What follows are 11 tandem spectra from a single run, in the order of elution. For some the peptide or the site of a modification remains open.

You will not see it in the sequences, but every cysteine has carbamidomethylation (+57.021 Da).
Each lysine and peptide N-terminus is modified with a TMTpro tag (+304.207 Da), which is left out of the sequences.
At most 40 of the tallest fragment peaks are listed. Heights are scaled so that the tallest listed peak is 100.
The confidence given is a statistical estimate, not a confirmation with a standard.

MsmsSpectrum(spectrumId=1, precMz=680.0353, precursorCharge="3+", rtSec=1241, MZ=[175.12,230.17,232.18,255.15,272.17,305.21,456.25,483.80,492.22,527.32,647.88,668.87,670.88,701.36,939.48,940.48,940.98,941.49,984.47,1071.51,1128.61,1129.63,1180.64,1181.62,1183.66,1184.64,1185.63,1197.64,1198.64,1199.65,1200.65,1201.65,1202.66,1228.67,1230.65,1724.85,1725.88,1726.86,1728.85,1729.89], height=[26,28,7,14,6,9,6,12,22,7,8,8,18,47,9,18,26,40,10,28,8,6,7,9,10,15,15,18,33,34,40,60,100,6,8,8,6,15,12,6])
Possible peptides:
  GGKDSPADSASPSPR isolated at M+1 (90%)
Modified residues: only the fixed ones
Bonds covered: 6 of 14
Ions assigned:
| m/z | ion |
|---|---|
| 175.12 | y1 |
| 272.17 | y2 |
| 456.25 | y4 |
| 701.36 | y7 |
| 984.47 | y10 |
| 1071.51 | y11 |
| 483.80 | b4^2 |
| 527.32 | b5^2 |
| 668.87 | b8^2 |
| 255.15 | y2-17 |
| 305.21 | tag ion |

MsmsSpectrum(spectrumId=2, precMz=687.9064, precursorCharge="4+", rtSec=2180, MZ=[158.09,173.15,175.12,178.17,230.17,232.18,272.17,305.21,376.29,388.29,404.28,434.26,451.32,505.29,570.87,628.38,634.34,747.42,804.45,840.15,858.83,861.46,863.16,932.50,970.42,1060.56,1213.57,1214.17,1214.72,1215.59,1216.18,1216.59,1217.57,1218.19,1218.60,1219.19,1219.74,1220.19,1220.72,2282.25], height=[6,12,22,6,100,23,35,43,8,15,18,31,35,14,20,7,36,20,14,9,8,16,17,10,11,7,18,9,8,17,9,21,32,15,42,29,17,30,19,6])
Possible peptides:
  EAELNAQKDQEKK isolated at M+1 (99%)
Modified residues: only the fixed ones
Bonds covered: 10 of 12
Ions assigned:
| m/z | ion |
|---|---|
| 451.32 | y1 |
| 570.87 | y4^2 |
| 628.38 | y5^2 |
| 434.26 | b1 |
| 505.29 | b2 |
| 634.34 | b3 |
| 747.42 | b4 |
| 861.46 | b5 |
| 932.50 | b6 |
| 1060.56 | b7 |
| 804.45 | b9^2 |
| 305.21 | tag ion |

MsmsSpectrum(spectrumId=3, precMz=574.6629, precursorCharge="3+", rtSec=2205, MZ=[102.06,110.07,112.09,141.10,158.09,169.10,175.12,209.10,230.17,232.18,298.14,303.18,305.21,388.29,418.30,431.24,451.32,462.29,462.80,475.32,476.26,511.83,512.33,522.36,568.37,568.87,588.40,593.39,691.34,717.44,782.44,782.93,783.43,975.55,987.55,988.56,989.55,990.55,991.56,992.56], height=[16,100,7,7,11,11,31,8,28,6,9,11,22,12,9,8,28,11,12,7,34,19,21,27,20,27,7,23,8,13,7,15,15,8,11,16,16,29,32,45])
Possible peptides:
  RLGGEVLTTENAR isolated at M+2 (60%)
Ions assigned:
| m/z | ion |
|---|---|
| 175.12 | y1 |
| 691.34 | y6 |
| 158.09 | y1-17 |
| 102.06 | Imm-E |
| 112.09 | Imm-R-17 |
| 305.21 | tag ion |

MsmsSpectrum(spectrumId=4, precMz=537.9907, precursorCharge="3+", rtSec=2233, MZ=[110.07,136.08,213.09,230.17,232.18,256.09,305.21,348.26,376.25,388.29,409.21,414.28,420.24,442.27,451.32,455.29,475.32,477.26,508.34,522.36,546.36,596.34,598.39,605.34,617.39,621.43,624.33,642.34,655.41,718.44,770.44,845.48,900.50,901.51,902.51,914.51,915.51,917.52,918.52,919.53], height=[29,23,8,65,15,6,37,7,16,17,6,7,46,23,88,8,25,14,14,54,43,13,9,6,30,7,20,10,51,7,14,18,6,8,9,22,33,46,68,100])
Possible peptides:
  AVAATN(deam)GTVAK (90%)
Modified residues: deamidation on N6
Error: +0.9 ppm
Bonds covered: 8 of 10
Ions assigned:
| m/z | ion |
|---|---|
| 451.32 | y1 |
| 522.36 | y2 |
| 621.43 | y3 |
| 376.25 | b1 |
| 475.32 | b2 |
| 546.36 | b3 |
| 617.39 | b4 |
| 718.44 | b5 |
| 348.26 | a1 |
| 305.21 | tag ion |

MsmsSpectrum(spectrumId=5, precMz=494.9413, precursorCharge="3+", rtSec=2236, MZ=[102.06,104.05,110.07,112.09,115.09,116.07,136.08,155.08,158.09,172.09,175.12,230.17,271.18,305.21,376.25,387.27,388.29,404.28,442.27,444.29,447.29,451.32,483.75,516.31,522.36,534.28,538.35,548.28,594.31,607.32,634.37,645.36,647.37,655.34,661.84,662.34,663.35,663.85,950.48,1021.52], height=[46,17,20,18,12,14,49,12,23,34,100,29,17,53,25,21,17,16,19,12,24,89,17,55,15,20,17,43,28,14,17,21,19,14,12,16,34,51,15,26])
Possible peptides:
  RASSMEEVLR isolated at M+1 (99%)
Modified residues: only the fixed ones
Bonds covered: 4 of 9
Ions assigned:
| m/z | ion |
|---|---|
| 175.12 | y1 |
| 387.27 | y3 |
| 516.31 | y4 |
| 645.36 | y5 |
| 483.75 | b6^2 |
| 548.28 | b7^2 |
| 158.09 | y1-17 |
| 271.18 | y2-17 |
| 102.06 | Imm-E |
| 104.05 | Imm-M |
| 112.09 | Imm-R-17 |
| 305.21 | tag ion |

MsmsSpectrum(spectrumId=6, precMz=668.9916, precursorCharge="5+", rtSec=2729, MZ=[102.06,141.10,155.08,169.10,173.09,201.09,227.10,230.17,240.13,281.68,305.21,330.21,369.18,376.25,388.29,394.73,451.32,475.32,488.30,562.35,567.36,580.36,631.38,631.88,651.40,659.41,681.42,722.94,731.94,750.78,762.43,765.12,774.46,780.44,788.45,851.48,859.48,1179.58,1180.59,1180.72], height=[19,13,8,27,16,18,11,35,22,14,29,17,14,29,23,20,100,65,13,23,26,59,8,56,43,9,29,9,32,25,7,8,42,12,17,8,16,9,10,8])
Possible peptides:
  AVPEKEVTPEKEAPAAEAEK isolated at M+1 (99%)
Modified residues: only the fixed ones
Bonds covered: 13 of 19
Ions assigned:
| m/z | ion |
|---|---|
| 451.32 | y1 |
| 580.36 | y2 |
| 651.40 | y3 |
| 780.44 | y4 |
| 851.48 | y5 |
| 376.25 | b1 |
| 475.32 | b2 |
| 567.36 | b5^2 |
| 631.88 | b6^2 |
| 681.42 | b7^2 |
| 731.94 | b8^2 |
| 750.78 | b12^3 |
| 774.46 | b13^3 |
| 562.35 | y2-18 |
| 281.68 | y2-18^2 |
| 762.43 | y4-18 |
| 722.94 | b8-18^2 |
| 141.10 | AP-28 internal |
| 169.10 | AP internal |
| 173.09 | EA-28 internal |
| 201.09 | EA internal |
| 227.10 | PE internal |
| 240.13 | APA internal |
| 369.18 | EAPA internal |
| 659.41 | PEK internal |
| 788.45 | PEKE internal |
| 859.48 | PEKEA internal |
| 102.06 | Imm-E |
| 305.21 | tag ion |

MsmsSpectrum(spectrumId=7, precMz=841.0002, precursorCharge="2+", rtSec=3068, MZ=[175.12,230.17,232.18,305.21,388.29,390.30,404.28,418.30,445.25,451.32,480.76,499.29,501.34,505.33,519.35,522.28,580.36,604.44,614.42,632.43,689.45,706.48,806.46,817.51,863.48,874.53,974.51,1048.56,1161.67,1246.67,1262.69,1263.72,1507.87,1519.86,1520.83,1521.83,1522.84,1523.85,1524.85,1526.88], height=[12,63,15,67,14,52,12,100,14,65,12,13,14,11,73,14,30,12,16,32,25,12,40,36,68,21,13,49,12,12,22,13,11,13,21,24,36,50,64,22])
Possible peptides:
  ITIGQGPEEK isolated at M+1 (99%)
Modified residues: only the fixed ones
Bonds covered: 8 of 9
Ions assigned:
| m/z | ion |
|---|---|
| 451.32 | y1 |
| 580.36 | y2 |
| 806.46 | y4 |
| 863.48 | y5 |
| 1048.56 | y7 |
| 1262.69 | y9 |
| 418.30 | b1 |
| 519.35 | b2 |
| 632.43 | b3 |
| 689.45 | b4 |
| 817.51 | b5 |
| 874.53 | b6 |
| 974.51 | y6-17 |
| 501.34 | b2-18 |
| 614.42 | b3-18 |
| 390.30 | a1 |
| 604.44 | a3 |
| 305.21 | tag ion |

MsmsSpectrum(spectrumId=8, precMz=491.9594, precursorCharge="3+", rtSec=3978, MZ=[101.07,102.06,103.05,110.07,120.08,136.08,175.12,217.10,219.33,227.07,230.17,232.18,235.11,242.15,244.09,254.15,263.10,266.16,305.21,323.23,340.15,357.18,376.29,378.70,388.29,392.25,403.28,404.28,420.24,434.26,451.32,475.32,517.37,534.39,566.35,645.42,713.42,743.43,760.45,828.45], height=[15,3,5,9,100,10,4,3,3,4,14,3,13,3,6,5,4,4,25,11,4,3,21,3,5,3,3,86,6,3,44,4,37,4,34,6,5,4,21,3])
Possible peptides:
  VLQDFDK isolated at M+1 (99%)
Modified residues: only the fixed ones
Bonds covered: 6 of 6
Ions assigned:
| m/z | ion |
|---|---|
| 451.32 | y1 |
| 566.35 | y2 |
| 713.42 | y3 |
| 404.28 | b1 |
| 517.37 | b2 |
| 645.42 | b3 |
| 760.45 | b4 |
| 743.43 | b4-17 |
| 376.29 | a1 |
| 235.11 | DF-28 internal |
| 242.15 | LQ internal |
| 244.09 | QD internal |
| 263.10 | DF internal |
| 357.18 | LQD internal |
| 101.07 | Imm-Q |
| 120.08 | Imm-F |
| 305.21 | tag ion |

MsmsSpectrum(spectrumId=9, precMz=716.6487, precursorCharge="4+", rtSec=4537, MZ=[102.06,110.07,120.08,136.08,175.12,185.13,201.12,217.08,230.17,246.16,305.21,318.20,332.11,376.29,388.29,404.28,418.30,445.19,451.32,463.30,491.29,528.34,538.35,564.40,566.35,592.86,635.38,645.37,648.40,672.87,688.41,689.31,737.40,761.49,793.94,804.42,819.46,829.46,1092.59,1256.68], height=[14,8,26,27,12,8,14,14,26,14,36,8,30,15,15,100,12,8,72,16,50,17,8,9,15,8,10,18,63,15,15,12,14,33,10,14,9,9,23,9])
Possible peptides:
  VPFISEDIALECEGKDK isolated at M+1 (99%)
Modified residues: only the fixed ones
Bonds covered: 12 of 16
Protein match: Photosystem I reaction center subunit N, chloroplastic (PSAN, P49107)
Ions assigned:
| m/z | ion |
|---|---|
| 451.32 | y1 |
| 566.35 | y2 |
| 528.34 | y4^2 |
| 592.86 | y5^2 |
| 672.87 | y6^2 |
| 737.40 | y7^2 |
| 793.94 | y8^2 |
| 829.46 | y9^2 |
| 404.28 | b1 |
| 648.40 | b3 |
| 761.49 | b4 |
| 1092.59 | b7 |
| 376.29 | a1 |
| 185.13 | IA internal |
| 201.12 | IS internal |
| 217.08 | SE internal |
| 332.11 | SED internal |
| 445.19 | ISED internal |
| 689.31 | PFISED internal |
| 102.06 | Imm-E |
| 120.08 | Imm-F |
| 305.21 | tag ion |

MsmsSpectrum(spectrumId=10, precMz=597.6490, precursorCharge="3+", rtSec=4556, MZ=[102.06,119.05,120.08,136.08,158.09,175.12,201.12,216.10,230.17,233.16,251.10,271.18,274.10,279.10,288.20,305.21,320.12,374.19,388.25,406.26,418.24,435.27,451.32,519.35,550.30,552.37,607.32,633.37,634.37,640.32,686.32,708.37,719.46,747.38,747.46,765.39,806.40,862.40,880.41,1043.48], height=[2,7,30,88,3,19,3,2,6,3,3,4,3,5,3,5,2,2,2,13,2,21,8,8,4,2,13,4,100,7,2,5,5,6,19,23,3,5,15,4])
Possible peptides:
  TLDIYDGTGDFLR isolated at M+1 (99%)
Modified residues: only the fixed ones
Bonds covered: 12 of 12
Ions assigned:
| m/z | ion |
|---|---|
| 175.12 | y1 |
| 288.20 | y2 |
| 435.27 | y3 |
| 550.30 | y4 |
| 607.32 | y5 |
| 708.37 | y6 |
| 765.39 | y7 |
| 880.41 | y8 |
| 1043.48 | y9 |
| 406.26 | b1 |
| 519.35 | b2 |
| 634.37 | b3 |
| 747.46 | b4 |
| 158.09 | y1-17 |
| 271.18 | y2-17 |
| 418.24 | y3-17 |
| 747.38 | y7-18 |
| 374.19 | y7-18^2 |
| 862.40 | y8-18 |
| 719.46 | a4 |
| 216.10 | GTG internal |
| 251.10 | YD-28 internal |
| 274.10 | DGT internal |
| 279.10 | YD internal |
| 320.12 | GDF internal |
| 120.08 | Imm-F |
| 136.08 | Imm-Y |
| 305.21 | tag ion |

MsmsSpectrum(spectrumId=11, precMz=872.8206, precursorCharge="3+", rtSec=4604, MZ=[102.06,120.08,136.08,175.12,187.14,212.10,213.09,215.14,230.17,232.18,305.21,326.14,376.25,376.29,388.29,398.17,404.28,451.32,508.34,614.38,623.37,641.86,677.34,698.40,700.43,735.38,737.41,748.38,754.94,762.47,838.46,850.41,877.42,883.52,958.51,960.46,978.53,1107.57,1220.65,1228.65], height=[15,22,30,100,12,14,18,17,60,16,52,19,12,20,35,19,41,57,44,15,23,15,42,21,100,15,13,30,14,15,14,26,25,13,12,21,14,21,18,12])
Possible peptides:
  VSEDDKLIEYDALLLDR isolated at M+1 (99%)
Modified residues: only the fixed ones
Bonds covered: 9 of 16
Ions assigned:
| m/z | ion |
|---|---|
| 175.12 | y1 |
| 700.43 | y6 |
| 978.53 | y8 |
| 1107.57 | y9 |
| 1220.65 | y10 |
| 883.52 | y12^2 |
| 404.28 | b1 |
| 735.38 | b4 |
| 850.41 | b5 |
| 641.86 | b6^2 |
| 698.40 | b7^2 |
| 754.94 | b8^2 |
| 958.51 | b11^2 |
| 376.29 | a1 |
| 102.06 | Imm-E |
| 136.08 | Imm-Y |
| 305.21 | tag ion |

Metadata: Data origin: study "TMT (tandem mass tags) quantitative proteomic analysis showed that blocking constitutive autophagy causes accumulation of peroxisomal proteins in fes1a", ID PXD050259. The analysed material came from Arabidopsis thaliana. Protease for the digest: trypsin. Fragmentation by HCD; spectra measured on Q Exactive HF.